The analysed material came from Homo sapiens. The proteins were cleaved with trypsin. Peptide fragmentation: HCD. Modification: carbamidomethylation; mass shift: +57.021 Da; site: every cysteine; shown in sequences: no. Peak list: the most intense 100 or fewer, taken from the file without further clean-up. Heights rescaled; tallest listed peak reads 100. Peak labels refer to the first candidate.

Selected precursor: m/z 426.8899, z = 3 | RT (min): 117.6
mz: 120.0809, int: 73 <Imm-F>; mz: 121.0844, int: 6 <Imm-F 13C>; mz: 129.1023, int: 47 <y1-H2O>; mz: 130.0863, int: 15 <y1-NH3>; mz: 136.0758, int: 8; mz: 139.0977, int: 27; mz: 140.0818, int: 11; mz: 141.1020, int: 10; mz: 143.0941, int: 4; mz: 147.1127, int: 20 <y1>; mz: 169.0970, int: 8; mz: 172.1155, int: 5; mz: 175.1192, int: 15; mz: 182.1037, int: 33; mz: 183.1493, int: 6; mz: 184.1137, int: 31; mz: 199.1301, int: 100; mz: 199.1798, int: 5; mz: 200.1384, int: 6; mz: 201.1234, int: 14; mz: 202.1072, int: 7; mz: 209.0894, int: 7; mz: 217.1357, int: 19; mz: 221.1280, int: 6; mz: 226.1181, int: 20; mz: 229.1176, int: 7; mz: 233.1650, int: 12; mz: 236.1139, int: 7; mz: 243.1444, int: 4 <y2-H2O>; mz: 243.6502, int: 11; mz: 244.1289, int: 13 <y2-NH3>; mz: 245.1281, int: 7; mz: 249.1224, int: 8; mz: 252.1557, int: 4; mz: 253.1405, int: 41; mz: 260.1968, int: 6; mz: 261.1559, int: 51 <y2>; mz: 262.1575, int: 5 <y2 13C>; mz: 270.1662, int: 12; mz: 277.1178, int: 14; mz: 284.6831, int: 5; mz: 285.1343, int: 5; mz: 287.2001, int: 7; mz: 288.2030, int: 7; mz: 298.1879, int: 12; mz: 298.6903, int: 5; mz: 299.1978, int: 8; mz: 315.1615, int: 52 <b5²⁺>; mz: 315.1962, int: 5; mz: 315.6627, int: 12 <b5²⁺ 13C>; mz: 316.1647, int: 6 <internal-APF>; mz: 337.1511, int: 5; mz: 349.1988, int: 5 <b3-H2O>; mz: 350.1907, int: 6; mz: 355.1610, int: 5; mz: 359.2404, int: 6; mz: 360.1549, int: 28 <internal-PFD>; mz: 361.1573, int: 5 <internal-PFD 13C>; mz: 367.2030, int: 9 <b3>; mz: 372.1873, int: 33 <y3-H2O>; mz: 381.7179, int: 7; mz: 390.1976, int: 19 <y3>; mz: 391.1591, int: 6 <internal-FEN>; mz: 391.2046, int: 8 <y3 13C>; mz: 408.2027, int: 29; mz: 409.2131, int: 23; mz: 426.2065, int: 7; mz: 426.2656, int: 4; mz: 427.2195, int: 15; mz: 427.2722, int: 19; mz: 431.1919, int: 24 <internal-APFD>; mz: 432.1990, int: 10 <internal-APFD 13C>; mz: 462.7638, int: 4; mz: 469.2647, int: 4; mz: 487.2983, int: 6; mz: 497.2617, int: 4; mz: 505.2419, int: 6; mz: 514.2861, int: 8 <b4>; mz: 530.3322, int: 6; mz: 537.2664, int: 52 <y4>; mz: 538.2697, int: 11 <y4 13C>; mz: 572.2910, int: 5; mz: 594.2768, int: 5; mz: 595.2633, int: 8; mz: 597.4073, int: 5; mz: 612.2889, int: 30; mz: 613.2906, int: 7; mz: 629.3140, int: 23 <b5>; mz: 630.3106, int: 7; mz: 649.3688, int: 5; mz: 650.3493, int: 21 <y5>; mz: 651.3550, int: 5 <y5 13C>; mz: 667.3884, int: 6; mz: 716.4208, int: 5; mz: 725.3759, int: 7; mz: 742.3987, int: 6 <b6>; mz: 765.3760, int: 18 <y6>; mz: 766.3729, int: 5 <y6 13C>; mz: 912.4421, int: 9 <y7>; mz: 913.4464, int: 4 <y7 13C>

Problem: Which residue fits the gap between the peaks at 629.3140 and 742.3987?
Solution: They sit 113.0847 apart, and that matches leucine or isoleucine (L/I) (residue mass 113.0841).

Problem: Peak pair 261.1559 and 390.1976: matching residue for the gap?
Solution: Delta = 129.0417; match: glutamate (E) (residue mass 129.0426).

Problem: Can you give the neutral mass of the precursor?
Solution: 1277.648 Da, calculated as (m/z − 1.00728) × 3.

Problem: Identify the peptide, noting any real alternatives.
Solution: [+42.0106]-RAPFDLFENK
Est. probability: 90%
Lower-ranked matches: none

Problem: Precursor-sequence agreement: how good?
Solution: Expected m/z 426.8874; deviation +5.8 ppm.

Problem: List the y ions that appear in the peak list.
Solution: y1, y2, y3, y4, y5, y6 and y7.

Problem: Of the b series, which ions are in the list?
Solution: b3, b4, b5 and b6.